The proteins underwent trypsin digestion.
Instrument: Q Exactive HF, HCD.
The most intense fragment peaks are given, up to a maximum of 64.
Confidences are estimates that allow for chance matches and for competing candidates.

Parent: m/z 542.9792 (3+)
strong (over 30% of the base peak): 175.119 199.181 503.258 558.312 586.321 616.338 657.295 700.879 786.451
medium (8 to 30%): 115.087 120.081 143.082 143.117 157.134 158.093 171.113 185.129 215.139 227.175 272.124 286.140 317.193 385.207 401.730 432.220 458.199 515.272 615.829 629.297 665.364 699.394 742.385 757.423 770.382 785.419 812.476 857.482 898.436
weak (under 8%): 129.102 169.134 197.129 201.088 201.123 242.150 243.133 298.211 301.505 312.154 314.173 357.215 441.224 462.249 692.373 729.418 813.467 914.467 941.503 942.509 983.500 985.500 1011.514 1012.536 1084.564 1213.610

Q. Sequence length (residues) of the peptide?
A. Peptide length = 15 residues.

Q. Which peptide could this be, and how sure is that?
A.
1) IIAVDLAESRLEAAR, probability 99%

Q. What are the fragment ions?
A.
| m/z | ion |
|---|---|
| 700.879 | y13++ |
| 199.181 | a2 |
| 558.312 | y10++ |
| 175.119 | y1 |
| 227.175 | b2 |
| 272.124 | int EAA |
| 757.423 | y14++ |
| 615.829 | y11++ |
| 665.364 | y12++ |
| 401.730 | y7++ |
| 286.140 | int AVD |
| 158.093 | y1-NH3 |
| 785.419 | y7-NH3 |
| 317.193 | y3 |
| 385.207 | int LEAA |
| 985.500 | y9-NH3 |
| 298.211 | b3 |
| 1213.610 | y11-NH3 |
| 914.467 | y8-NH3 |
| 692.373 | y13-NH3++ |
| 314.173 | int LAE |
Probable co-eluting peptide: DRADQALAGLLAQER (3+, m/z 542.96): y3 432.220, b4 458.199, y4 503.258, y5 616.338, b6 657.295, b7 770.382, y7 786.451, y8 857.482, b9 898.436